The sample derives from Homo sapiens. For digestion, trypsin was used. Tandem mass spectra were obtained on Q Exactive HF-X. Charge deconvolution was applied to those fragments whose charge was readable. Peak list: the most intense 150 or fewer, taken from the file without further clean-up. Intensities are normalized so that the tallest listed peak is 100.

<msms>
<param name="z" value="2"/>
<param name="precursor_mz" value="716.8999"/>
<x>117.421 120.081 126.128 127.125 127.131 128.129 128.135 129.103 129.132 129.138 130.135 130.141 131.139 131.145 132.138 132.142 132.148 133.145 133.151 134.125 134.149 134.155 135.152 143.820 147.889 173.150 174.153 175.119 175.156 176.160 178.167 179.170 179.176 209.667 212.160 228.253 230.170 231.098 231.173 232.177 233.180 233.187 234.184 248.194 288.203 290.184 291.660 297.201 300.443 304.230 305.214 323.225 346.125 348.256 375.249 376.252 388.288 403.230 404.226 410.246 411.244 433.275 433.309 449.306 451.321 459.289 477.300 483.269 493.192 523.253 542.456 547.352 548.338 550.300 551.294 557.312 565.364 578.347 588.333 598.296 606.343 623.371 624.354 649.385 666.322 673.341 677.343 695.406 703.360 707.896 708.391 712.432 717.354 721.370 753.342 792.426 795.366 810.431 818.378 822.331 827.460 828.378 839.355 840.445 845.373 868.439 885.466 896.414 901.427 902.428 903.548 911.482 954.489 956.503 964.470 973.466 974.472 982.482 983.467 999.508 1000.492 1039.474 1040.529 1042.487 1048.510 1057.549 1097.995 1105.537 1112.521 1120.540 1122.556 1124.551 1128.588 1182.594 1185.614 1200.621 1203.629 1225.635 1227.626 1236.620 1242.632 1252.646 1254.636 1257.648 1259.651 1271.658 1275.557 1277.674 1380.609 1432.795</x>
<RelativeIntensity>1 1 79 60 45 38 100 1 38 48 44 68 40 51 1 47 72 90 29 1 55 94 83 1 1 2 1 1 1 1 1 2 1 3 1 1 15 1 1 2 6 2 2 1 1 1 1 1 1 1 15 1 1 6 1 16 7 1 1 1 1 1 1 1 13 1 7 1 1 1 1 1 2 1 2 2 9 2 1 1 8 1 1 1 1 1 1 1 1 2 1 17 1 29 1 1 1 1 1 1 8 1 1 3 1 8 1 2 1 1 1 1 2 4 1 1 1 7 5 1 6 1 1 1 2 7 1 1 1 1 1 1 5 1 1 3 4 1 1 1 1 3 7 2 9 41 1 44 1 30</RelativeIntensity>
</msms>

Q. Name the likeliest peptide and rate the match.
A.
* [TMTpro]-ATEDFNK[TMTpro]: 99%

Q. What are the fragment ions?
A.
m/z 120.081: Imm-F
m/z 126.128: tag reporter
m/z 127.125: tag reporter
m/z 127.131: tag reporter
m/z 128.129: tag reporter
m/z 128.135: tag reporter
m/z 129.132: tag reporter
m/z 129.138: tag reporter
m/z 130.135: tag reporter
m/z 130.141: tag reporter
m/z 131.139: tag reporter
m/z 131.145: tag reporter
m/z 132.138: tag reporter
m/z 132.142: tag reporter
m/z 132.148: tag reporter
m/z 133.145: tag reporter
m/z 133.151: tag reporter
m/z 134.149: tag reporter
m/z 134.155: tag reporter
m/z 135.152: tag reporter
m/z 305.214: whole tag
m/z 346.125: internal TED
m/z 348.256: a1
m/z 376.252: b1
m/z 433.309: y1-H2O
m/z 449.306: a2
m/z 451.321: y1
m/z 459.289: b2-H2O
m/z 477.300: b2
m/z 493.192: internal TEDF
m/z 547.352: y2-H2O
m/z 548.338: y2-NH3
m/z 565.364: y2
m/z 578.347: a3
m/z 588.333: b3-H2O
m/z 606.343: b3
m/z 695.406: y3-NH3
m/z 703.360: b4-H2O
m/z 707.896: precursor-H2O(2+)
m/z 708.391: precursor-H2O(2+)+i
m/z 712.432: y3
m/z 721.370: b4
m/z 810.431: y4-NH3
m/z 827.460: y4
m/z 840.445: a5
m/z 868.439: b5
m/z 954.489: a6
m/z 956.503: y5
m/z 964.470: b6-H2O
m/z 982.482: b6
m/z 1040.529: y6-NH3
m/z 1057.549: y6
m/z 1432.795: precursor

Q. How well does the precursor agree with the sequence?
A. theoretical_mz=716.9000; error=-0.2 ppm.

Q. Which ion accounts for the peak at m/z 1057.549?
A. m/z: 1057.549 | Ion: y6 | Description: the last 6 residues (TEDFNK), charge 1+

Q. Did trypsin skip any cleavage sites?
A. Zero missed sites.